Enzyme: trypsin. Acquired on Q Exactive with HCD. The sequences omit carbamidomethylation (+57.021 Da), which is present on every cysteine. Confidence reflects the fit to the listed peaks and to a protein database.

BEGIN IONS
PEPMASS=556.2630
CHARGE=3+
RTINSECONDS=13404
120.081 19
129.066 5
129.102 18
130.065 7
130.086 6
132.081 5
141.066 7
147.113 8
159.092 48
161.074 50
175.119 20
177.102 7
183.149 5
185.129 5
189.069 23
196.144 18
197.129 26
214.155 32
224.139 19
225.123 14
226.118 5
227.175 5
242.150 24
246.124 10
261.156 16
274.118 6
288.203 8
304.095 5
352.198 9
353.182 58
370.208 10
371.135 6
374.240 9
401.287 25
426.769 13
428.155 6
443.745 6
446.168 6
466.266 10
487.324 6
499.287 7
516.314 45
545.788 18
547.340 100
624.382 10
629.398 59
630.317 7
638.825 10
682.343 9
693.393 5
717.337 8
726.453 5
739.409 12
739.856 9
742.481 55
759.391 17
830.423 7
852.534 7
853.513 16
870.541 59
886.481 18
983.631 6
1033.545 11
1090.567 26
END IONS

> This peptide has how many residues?
A total of 14 residues.

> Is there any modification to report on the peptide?
Negative.

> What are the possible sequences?
GMDSWGFFDHLLNK
Posterior probability: 99%

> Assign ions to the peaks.
120.081 = imm. F, 129.102 = y1-H2O+, 130.086 = y1-NH3+, 147.113 = y1+, 159.092 = imm. W, 161.074 = a2+, 189.069 = b2+, 261.156 = y2+, 304.095 = b3+, 370.208 = y6++, 374.240 = y3+, 443.745 = y7++, 446.168 = DSWG internal, 487.324 = y4+, 545.788 = y9++, 624.382 = y5+, 630.317 = y10-NH3++, 638.825 = y10++, 682.343 = y11++, 739.409 = y6+, 739.856 = y12++, 886.481 = y7+, 1033.545 = y8+, 1090.567 = y9+

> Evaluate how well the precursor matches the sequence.
The calculated m/z comes out at 556.2609, for an error of +3.7 ppm.

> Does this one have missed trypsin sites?
No site was missed.

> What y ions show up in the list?
y1, y2, y3, y4, y5, y6, y7, y8, y9, y10, y11 and y12.

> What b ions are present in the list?
b2 and b3.